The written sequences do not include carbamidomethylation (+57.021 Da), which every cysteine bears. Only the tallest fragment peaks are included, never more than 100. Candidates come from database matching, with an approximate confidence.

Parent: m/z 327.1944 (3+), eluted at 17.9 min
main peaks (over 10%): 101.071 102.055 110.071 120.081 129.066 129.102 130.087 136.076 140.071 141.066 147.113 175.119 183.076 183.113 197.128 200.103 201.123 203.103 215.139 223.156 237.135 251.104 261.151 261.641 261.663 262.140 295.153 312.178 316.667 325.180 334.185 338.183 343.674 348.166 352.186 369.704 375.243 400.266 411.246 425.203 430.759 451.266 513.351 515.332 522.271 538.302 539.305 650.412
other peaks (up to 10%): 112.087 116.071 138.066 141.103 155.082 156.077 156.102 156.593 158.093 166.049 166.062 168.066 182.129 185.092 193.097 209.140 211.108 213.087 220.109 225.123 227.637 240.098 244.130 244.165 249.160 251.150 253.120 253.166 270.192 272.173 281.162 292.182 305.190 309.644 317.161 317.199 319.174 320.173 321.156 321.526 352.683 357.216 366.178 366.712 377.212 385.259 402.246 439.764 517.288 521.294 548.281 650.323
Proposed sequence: TEVHIRPK
Confidence in the match: confident, 99%
Alternative assignments: n/a
Molecular formula: C43H74N14O12 | Calculated monoisotopic mass: 978.5611 Da | Cleavages seen: 7 of 7 | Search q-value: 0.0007 | Taxon: Homo sapiens | Stretches of unproven order: none
Peaks accounted for: [(102.055, "imm(E)"), (110.071, "imm(H)"), (112.087, "imm(R-NH3)"), (129.102, "y1-H2O"), (130.087, "y1-NH3"), (147.113, "y1"), (203.103, "a2"), (213.087, "b2-H2O"), (244.165, "y2"), (317.199, "y5-NH3^2"), (375.243, "y6^2"), (400.266, "y3"), (430.759, "y7-H2O^2"), (439.764, "y7^2"), (513.351, "y4"), (650.412, "y5")]

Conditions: Species in the dataset: Homo sapiens and Mus musculus. Sample conditions: material: pancreatic islets. Proteolysis was carried out with trypsin. MS/MS on Q Exactive, fragmentation by HCD.